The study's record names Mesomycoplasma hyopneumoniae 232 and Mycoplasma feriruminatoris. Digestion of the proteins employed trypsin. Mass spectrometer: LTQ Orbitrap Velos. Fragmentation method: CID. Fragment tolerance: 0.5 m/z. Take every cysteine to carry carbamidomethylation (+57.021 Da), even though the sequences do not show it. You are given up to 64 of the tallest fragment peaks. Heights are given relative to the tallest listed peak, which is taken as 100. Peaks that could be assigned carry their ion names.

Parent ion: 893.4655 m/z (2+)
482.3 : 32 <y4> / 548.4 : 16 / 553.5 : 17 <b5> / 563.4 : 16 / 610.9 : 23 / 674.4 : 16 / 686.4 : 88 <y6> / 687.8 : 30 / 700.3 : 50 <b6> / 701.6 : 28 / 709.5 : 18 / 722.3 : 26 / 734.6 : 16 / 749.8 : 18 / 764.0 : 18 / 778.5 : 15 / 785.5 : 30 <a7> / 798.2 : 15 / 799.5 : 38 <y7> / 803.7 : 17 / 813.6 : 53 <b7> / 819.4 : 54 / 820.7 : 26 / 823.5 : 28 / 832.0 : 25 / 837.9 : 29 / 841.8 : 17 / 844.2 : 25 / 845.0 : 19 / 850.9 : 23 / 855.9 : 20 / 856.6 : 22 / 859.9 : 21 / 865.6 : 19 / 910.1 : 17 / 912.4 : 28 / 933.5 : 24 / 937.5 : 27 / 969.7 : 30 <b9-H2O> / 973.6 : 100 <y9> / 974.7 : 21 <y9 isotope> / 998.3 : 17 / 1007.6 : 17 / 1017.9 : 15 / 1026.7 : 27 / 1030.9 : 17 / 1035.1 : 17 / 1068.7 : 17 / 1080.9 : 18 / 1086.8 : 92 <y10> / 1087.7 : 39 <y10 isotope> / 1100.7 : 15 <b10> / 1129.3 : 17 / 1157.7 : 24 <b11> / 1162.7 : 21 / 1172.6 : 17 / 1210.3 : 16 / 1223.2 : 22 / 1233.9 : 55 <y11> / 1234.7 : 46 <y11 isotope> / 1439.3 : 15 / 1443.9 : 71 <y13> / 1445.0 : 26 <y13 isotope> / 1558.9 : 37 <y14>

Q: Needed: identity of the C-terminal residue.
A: Lysine, symbol K.

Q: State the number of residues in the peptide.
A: Its length is 16 residues.

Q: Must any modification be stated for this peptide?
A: The answer is no.

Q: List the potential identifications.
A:
#1 NIDPLFLSSIGFMGFK (confidence 99%)

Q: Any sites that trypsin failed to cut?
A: It has none.

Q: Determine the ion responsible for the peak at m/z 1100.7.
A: m/z 1100.7 is labelled b10, which refers to the first 10 residues (NIDPLFLSSI), charge 1+.

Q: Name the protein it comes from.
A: PDxFFG protein (mhp165, Q601N7, Mesomycoplasma hyopneumoniae), residues 1458 to 1473.

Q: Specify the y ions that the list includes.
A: y4, y6, y7, y9, y10, y11, y13 and y14.